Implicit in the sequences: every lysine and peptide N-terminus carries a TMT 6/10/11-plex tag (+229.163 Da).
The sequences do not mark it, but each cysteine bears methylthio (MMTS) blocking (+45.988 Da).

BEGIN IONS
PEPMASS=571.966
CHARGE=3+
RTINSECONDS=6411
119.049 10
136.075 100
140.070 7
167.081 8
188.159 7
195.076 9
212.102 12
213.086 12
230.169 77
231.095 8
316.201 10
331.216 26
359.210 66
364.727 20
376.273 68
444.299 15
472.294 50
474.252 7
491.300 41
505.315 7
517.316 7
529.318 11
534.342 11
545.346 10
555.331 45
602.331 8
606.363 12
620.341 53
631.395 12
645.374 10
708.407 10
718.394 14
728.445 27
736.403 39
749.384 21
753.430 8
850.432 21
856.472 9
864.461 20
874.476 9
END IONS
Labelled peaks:
mz,ion
136.075,imm Y
213.086,int TE-H2O
230.169,cleaved tag
231.095,int TE
331.216,a1+
359.210,b1+
376.273,y1+
444.299,a2+
472.294,b2+
491.300,y2+
545.346,a3+
555.331,b3-H2O+
602.331,y3-H2O+
620.341,y3+
708.407,a4+
718.394,b4-H2O+
736.403,b4+
749.384,y4+
850.432,y5+
864.461,b5+
Peptide call: ELTYQTEEDK
Confidence: near certain, 99%
Calculated mass: 1712.8874 Da
Intensity explained: 77%
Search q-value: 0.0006
Measured neutral mass: 1712.876 Da
Stretches of unproven order: T3-Y4

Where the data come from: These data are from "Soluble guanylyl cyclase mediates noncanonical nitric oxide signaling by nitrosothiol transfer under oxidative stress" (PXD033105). The study covers Mus musculus and Rattus norvegicus. Proteolytic enzyme: trypsin. Acquisition instrument: Q Exactive HF.